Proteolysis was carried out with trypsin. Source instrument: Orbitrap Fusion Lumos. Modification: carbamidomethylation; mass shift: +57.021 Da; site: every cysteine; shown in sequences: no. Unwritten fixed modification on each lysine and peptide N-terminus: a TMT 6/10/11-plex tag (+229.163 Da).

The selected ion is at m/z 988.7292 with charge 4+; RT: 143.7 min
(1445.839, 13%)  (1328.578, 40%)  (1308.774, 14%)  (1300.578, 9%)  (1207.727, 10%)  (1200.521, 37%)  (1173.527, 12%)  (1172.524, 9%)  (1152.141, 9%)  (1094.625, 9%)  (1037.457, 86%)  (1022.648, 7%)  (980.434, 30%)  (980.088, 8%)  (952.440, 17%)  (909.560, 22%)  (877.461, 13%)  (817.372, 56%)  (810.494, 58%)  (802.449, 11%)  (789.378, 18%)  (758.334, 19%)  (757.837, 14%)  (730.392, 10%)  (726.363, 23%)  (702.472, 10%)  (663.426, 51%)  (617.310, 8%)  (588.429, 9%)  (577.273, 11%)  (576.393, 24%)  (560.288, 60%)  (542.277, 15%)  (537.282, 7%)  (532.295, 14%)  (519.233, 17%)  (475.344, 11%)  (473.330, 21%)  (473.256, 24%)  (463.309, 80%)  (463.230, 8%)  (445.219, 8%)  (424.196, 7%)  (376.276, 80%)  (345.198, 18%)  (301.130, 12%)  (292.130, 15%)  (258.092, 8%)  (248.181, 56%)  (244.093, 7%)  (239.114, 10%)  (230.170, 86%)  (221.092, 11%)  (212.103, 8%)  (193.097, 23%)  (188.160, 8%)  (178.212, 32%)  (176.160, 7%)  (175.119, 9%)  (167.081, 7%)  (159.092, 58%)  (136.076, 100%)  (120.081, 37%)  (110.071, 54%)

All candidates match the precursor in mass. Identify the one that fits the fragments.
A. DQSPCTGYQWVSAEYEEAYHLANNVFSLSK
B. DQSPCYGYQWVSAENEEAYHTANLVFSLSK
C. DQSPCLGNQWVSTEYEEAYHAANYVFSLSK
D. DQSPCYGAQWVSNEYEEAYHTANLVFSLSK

Candidate B.

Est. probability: 0.99
Peak assignments:
imm(H)	110.071
imm(F)	120.081
imm(Y)	136.076
imm(W)	159.092
internal-YG-CO	193.097
internal-YG	221.092
tag ion	230.170
internal-HT	239.114
internal-EN	244.093
internal-PC	258.092
internal-YQ	292.130
internal-YH	301.130
b1+	345.198
y1+	376.276
internal-HTAN	424.196
y2+	463.309
b2+	473.256
a3+	532.295
b3-H2O+	542.277
b3+	560.288
y3+	576.393
internal-YQWV	577.273
y4+	663.426
a5+	789.378
y5+	810.494
b5+	817.372
y6+	909.560
a6+	952.440
b6+	980.434
y7+	1022.648
b7+	1037.457
a8+	1172.524
a8+ isotope	1173.527
b8+	1200.521
y9+	1207.727
a9+	1300.578
y10+	1308.774
b9+	1328.578
y11+	1445.839